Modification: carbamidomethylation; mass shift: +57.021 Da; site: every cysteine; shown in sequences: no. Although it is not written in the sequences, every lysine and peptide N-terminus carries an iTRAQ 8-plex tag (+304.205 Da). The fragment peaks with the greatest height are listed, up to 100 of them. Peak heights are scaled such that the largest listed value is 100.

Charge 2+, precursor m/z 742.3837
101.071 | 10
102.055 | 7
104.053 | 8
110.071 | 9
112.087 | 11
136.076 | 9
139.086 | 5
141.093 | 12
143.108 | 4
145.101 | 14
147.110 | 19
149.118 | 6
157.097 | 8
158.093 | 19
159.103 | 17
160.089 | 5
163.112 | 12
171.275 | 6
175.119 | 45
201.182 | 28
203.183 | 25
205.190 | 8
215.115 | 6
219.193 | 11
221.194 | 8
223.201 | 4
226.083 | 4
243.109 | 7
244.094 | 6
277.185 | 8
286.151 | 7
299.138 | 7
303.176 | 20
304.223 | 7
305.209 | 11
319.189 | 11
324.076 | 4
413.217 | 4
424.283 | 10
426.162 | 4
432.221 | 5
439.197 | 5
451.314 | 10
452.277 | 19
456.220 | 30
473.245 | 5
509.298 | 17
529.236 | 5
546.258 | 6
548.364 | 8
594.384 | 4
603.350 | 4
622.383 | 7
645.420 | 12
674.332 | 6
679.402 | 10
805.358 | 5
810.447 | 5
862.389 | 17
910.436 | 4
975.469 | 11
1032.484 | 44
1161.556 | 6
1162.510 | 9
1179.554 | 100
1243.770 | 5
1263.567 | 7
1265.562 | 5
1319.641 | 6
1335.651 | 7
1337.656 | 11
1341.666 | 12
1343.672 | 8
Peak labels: 175.119 y1, 303.176 y3, 432.221 y4, 546.258 y5, 674.332 y6, 805.358 y7, 862.389 y8, 975.469 y9, 1032.484 y10, 452.277 b1, 509.298 b2, 622.383 b3, 679.402 b4, 810.447 b5, 158.093 y1-NH3, 215.115 y2-NH3, 286.151 y3-NH3, 529.236 y5-NH3, 424.283 a1, 594.384 a3, 101.071 immonium Q, 102.055 immonium E, 104.053 immonium M, 112.087 immonium R-NH3, 305.209 intact tag
Match: FGLGMQNEAGR
Est. probability: 99%
Formula: C56[13C]7H102N19[15N]O19S | Calculated monoisotopic mass: 1482.7556 Da | Mass error: -1.9 ppm | Share of listed intensity explained: 38% | Bonds covered: 9 of 10 | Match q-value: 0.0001 | Protein: p97Bcnt protein (p97bcnt, B6F238) | Protein positions: 399-409 | Measured neutral mass: 1482.753 Da | Order not shown by the fragments: A9-G10

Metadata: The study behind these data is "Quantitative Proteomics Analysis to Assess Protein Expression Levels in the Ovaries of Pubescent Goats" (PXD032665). The sample analysed here came from Capra hircus. Sample conditions: strain: Anhui white goat; material: ovary; itraq mix: prepubertal and pubertal ovaries. The protein sample was treated with trypsin for digestion. Spectrometer: Q Exactive HF.